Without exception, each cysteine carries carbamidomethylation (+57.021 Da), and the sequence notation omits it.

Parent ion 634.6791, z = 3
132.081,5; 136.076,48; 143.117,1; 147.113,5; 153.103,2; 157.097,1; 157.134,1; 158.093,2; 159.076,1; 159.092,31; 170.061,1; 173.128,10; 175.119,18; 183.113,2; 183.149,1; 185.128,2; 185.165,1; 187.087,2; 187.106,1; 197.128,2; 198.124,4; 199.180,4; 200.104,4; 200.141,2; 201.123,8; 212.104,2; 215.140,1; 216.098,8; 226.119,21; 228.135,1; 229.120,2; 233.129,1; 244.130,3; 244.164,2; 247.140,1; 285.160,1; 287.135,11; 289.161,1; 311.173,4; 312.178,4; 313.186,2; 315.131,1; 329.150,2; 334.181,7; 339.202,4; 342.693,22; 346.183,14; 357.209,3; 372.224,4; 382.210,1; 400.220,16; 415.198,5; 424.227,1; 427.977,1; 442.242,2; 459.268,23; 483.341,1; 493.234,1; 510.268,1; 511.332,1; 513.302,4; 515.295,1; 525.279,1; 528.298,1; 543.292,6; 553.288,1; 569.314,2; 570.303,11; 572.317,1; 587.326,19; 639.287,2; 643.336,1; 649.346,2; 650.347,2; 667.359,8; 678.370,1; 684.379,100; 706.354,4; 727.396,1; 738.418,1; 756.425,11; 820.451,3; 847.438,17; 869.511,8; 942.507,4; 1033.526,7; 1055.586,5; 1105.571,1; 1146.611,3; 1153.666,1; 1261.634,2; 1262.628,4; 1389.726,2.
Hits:
* ISQAIKDLWYPQIGNR (high, 99%)
Formula: C87H136N24O24 | Mass error: -0.2 ppm | Bonds covered: 13 of 15 | From protein: Cytochrome c oxidase subunit 4 (DPMN_175870, A0A9D4E7E2) | Protein positions: 48-63 | Neutral mass: 1901.015 Da | Order not fixed by the main ion series: I1-S2, Q3-A4
Fragment annotation:
136.076 immonium Y
157.134 int(AI-CO)
158.093 y(1)-NH3
159.092 immonium W
173.128 a(2)
175.119 y(1)
183.113 b(2)-H2O
185.128 int(AI)
198.124 int(PQ-CO)
200.104 int(QA)
201.123 b(2)
216.098 int(SQ)
226.119 int(PQ)
229.120 int(DL)
244.130 int(KD)
287.135 int(SQA)
289.161 y(2)
311.173 b(3)-H2O
313.186 int(QAI)
334.181 y(6)-NH3++
339.202 int(PQI)
342.693 y(6)++
346.183 y(3)
372.224 a(4)
382.210 b(4)-H2O
400.220 b(4)
415.198 int(DLW)
424.227 y(7)++
442.242 y(4)-NH3
459.268 y(4)
510.268 int(PQIGN)
513.302 b(5)
528.298 b(9)++
543.292 int(KDLW)
570.303 y(5)-NH3
587.326 y(5)
649.346 b(11)-H2O++
667.359 y(6)-NH3
684.379 y(6)
738.418 b(7)-H2O
756.425 b(7)
847.438 y(7)
869.511 b(8)
1033.526 y(8)
1055.586 b(9)
1146.611 y(9)
1261.634 y(10)
1389.726 y(11)

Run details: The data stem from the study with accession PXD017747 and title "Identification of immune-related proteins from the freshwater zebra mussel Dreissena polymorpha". Species: Dreissena polymorpha. Proteins were cut into peptides with trypsin. Spectra from Q Exactive HF.